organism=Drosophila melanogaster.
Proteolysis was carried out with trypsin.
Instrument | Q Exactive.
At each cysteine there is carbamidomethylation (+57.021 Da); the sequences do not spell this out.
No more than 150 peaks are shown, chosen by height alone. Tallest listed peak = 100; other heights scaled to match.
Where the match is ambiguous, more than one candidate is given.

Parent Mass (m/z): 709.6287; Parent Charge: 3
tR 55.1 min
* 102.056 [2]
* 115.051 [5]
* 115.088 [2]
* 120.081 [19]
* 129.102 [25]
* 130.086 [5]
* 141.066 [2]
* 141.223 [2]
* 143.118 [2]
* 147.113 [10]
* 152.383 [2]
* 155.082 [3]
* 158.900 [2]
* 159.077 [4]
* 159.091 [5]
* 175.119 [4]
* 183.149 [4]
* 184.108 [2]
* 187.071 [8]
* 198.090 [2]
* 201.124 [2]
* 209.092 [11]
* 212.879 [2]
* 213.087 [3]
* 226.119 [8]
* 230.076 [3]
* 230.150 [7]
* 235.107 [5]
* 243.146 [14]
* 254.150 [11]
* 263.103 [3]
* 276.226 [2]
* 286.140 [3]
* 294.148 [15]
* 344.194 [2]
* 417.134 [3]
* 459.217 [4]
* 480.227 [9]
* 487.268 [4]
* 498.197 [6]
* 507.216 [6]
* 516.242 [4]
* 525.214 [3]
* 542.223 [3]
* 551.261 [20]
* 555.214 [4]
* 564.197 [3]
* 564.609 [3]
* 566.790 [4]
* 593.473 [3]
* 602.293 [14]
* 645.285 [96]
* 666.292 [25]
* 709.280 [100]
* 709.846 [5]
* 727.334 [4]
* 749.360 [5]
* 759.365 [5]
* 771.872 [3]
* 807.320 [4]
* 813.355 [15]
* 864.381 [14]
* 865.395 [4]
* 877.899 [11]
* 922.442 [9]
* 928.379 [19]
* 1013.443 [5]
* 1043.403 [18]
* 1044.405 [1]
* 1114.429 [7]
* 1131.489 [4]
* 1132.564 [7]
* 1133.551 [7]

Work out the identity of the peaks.
147.113 y1+ +K, 294.148 y2+ +M[+15.9949], 480.227 y3+ +W, 551.261 y4+ +A, 666.292 y5+ +D, 813.355 y6+ +F, 928.379 y7+ +D, 1043.403 y8+ +D, 1114.429 y9+ +A, 243.146 b2+ +NK, 344.194 b3+ +T, 459.217 b4+ +D, 516.242 b5+ +G, 727.334 b8+ +PGG, 1013.443 b12+, 507.216 b12++, 129.102 y1-H2O+, 130.086 y1-NH3+, 230.150 y2-CH4SO+, 487.268 y4-CH4SO+, 602.293 y5-CH4SO+, 749.360 y6-CH4SO+, 864.381 y7-CH4SO+, 226.119 b2-NH3+, 230.076 internal GGD, 120.081 imm(F), 159.091 imm(W), 1044.405 y8+ isotope

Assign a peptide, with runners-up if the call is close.
NKTDGPGGGGGDADDFDAWM[+15.9949]K
Confidence: 99%

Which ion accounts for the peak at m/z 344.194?
It is b3+ at m/z 344.194: the first 3 residues (NKT), charge 1+.

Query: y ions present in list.
y1, y2, y3, y4, y5, y6, y7, y8 and y9.